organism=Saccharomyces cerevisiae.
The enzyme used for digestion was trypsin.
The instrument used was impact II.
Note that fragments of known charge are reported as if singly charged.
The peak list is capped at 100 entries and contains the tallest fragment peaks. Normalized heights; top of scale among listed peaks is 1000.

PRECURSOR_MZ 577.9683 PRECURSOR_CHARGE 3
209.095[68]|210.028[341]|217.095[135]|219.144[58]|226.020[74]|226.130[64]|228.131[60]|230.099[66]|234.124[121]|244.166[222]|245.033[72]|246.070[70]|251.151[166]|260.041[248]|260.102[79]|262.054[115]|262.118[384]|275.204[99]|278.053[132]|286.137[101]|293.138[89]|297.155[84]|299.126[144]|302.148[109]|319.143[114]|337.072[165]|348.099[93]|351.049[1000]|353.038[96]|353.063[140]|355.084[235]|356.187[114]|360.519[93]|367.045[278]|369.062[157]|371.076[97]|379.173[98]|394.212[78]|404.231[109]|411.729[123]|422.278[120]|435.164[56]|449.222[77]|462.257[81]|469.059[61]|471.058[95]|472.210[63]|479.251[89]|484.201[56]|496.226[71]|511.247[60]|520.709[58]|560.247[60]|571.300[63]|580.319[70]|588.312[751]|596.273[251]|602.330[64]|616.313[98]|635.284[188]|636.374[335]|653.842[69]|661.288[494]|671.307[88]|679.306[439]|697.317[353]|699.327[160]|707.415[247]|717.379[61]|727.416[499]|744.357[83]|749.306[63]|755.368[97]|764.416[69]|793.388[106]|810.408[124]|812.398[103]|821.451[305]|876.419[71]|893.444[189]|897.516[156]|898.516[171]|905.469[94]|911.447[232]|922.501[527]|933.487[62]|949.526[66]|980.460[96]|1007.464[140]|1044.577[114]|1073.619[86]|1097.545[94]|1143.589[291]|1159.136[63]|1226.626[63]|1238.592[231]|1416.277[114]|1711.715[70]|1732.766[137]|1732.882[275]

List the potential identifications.
HLDETTITNAVDFKK
Assignment confidence: 0.99

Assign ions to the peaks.
ion	m/z
b2	251.151
y2	275.204
y3	422.278
b5	596.273
y5	636.374
b6-H2O	679.306
b6	697.317
y6	707.415
b14^2	793.388
b7	810.408
y7	821.451
b8-H2O	893.444
y8-NH3	905.469
b8	911.447
y8	922.501
b9-H2O	1007.464